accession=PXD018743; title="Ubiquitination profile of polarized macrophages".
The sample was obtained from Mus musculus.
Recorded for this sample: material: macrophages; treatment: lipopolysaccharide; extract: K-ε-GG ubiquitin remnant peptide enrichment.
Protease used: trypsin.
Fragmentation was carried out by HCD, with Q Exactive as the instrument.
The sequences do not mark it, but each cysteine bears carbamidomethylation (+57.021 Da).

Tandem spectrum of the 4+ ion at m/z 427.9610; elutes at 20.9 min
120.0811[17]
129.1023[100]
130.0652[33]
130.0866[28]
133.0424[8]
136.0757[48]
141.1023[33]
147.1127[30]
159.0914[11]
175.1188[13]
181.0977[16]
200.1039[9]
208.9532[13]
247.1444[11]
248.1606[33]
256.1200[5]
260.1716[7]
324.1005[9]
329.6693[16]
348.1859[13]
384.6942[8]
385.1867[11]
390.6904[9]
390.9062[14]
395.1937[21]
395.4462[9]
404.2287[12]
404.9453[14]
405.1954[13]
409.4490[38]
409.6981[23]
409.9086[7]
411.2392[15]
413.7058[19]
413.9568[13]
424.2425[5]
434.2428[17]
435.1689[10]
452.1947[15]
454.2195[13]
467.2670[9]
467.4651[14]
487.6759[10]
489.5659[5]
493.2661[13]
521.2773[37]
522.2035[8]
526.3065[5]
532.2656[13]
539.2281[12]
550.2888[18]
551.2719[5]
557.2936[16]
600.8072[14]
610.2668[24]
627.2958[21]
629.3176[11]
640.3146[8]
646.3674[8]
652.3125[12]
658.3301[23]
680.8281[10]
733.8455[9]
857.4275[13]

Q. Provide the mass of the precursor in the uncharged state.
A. 1707.815 Da. Working: subtract the proton mass 1.00728 from the m/z, then multiply by 4.

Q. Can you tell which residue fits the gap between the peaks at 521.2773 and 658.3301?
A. Delta = 137.0528; match: histidine (H) (residue mass 137.0589).

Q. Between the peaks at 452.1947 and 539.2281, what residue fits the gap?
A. gap=87.0334; residue=serine (S); residue mass=87.0320

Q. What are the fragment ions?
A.
- 129.1023: y1-H2O
- 136.0757: imm(Y)
- 521.2773: y4
- 248.1606: y2
- 147.1127: y1
- 130.0866: y1-NH3
- 610.2668: b5
- 658.3301: y5
- 550.2888: y8(2+)
- 434.2428: y3
- 329.6693: y5(2+)
- 452.1947: b3
- 857.4275: y7
- 539.2281: b4
- 159.0914: imm(W)
- 385.1867: y6-NH3(2+)
- 629.3176: y10(2+)
- 435.1689: b3-NH3
- 522.2035: b4-NH3
- 133.0424: imm(C(cam))
- 640.3146: y5-H2O
- 384.6942: y6-H2O(2+)

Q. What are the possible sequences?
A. KYCSAK(+114.04)AQHSWTK
Assignment confidence: 99%
Lower-ranked matches: n/a

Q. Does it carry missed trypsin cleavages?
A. The missed-cleavage count is 1, with no cut after K1.

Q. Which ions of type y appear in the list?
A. y1, y2, y3, y4, y5, y7, y8 and y10.